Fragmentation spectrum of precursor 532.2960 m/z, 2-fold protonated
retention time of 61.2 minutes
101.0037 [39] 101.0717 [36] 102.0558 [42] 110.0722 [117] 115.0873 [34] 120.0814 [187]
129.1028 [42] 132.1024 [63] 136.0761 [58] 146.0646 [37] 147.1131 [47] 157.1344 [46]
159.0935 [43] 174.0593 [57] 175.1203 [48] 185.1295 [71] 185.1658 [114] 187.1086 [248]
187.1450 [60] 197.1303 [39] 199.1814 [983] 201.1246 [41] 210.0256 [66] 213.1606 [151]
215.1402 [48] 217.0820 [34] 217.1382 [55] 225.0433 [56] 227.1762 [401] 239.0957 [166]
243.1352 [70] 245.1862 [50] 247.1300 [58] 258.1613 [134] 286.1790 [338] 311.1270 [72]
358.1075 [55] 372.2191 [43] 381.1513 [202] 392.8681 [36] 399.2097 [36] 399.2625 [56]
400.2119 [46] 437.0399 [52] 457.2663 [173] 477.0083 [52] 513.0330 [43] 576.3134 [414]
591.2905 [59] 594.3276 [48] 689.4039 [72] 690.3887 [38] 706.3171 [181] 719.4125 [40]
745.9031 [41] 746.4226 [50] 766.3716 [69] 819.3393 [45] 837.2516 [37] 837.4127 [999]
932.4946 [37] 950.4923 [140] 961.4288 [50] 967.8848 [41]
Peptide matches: {"LLAGDHPIDL": "very high, 99%"}
Mods: none
Chemical formula: C48H78N12O15
Calculated monoisotopic mass: 1062.5710 Da
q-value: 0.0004
Protein match: SPARC-like protein 1 (SPARCL1, Q14515)
Position in protein: 567-576
Species: Homo sapiens
Precursor neutral mass: 1062.577 Da
Cleavage: one end was not made by the enzyme
Order taken from the database: G4-D5, P7-I8
Annotated peaks:
* 110.07 = immonium H
* 132.10 = y1
* 157.13 = internal-LA-CO
* 185.13 = internal-LA
* 199.18 = a2
* 227.18 = b2
* 247.13 = y2
* 381.15 = internal-AGDH
* 457.27 = y4
* 576.31 = y5-H2O
* 594.33 = y5
* 766.37 = y7
* 837.41 = y8
* 932.49 = b9
* 950.49 = y9

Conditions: Sample source (organism): Homo sapiens. The sample: material: tracheal aspirate; clinical group: intubated premature infant with lung injury. Proteolysis: trypsin. Acquisition details: instrument Q Exactive, fragmentation HCD.